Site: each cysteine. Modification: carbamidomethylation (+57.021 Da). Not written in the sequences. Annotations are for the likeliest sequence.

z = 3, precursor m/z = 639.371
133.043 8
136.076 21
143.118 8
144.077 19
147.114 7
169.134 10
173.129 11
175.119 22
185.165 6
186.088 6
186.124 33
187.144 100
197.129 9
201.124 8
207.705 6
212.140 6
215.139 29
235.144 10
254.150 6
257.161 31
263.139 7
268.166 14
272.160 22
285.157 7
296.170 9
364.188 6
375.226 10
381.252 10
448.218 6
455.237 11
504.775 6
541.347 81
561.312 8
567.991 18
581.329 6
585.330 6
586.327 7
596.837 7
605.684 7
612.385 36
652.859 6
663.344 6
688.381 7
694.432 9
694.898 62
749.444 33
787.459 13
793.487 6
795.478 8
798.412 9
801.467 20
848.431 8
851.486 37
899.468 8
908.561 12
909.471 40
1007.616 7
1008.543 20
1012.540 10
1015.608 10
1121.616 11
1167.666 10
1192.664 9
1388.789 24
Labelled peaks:
- 175.119: y_1 +R
- 541.347: y_5
- 612.385: y_6 +A
- 749.444: y_7 +H
- 375.226: y_7²⁺
- 909.471: y_8 +C
- 455.237: y_8²⁺
- 1008.543: y_9 +V
- 504.775: y_9²⁺
- 1121.616: y_10 +L
- 561.312: y_10²⁺
- 1192.664: y_11 +A
- 596.837: y_11²⁺
- 1388.789: y_13 +PV
- 694.898: y_13²⁺
- 787.459: y_15²⁺ +GK
- 851.486: y_17²⁺ +GA
- 567.991: y_17³⁺
- 605.684: y_18³⁺ +L
- 215.139: b_2 +TL
- 272.160: b_3 +G
- 795.478: b_9
- 908.561: b_10 +L
- 1167.666: b_12 +VC
- 652.859: b_13²⁺ +H
- 688.381: b_14²⁺ +A
- 197.129: b_2-H2O
- 254.150: b_3-H2O
- 187.144: a_2
- 186.088: internal GAG
- 186.124: internal GK
- 257.161: internal AGK
- 268.166: internal PVA
- 381.252: internal PVAL
- 133.043: imm. C(cam)
Rank 1: TLGAGKPVALVCHAPGVLR
Confidence: very strong, 99%
PTMs: only the fixed ones | Intensity explained: 75% | Cleavages seen: 13 of 18 | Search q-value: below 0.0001 | Measured neutral mass: 1915.091 Da | Order not fixed by the main ion series: G5-K6, P7-V8, P15-L18

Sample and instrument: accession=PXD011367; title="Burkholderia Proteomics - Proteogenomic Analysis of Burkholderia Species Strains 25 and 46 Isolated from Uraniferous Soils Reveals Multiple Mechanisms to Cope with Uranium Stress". Derived from Burkholderia sp. H5.7(2011). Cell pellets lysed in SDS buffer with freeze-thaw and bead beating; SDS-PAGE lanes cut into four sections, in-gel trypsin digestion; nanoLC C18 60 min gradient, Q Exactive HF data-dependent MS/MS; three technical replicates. Digestion: trypsin.